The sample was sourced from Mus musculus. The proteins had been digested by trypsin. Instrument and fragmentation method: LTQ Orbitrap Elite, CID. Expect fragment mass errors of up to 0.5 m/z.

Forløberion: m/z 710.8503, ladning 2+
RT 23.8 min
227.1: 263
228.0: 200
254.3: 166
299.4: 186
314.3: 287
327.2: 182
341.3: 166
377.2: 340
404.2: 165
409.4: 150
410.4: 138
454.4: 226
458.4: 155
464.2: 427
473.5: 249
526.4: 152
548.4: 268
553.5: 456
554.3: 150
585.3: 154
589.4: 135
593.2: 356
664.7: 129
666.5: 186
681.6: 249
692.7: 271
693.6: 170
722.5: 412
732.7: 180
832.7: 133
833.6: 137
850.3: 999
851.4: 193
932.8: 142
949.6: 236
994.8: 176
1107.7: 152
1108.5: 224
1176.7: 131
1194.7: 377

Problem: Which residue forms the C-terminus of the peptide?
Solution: Residue: arginine (R).

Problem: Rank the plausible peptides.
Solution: LLSGTVQEESSDR (confidence 0.99)

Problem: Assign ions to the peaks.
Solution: 227.1 = b2, 314.3 = b3, 377.2 = y3, 454.4 = b5-H2O, 464.2 = y4, 553.5 = b6-H2O, 554.3 = b6-H2O+i, 593.2 = y5, 722.5 = y6, 850.3 = y7, 851.4 = y7+i, 949.6 = y8, 1107.7 = y10, 1176.7 = y11-H2O, 1194.7 = y11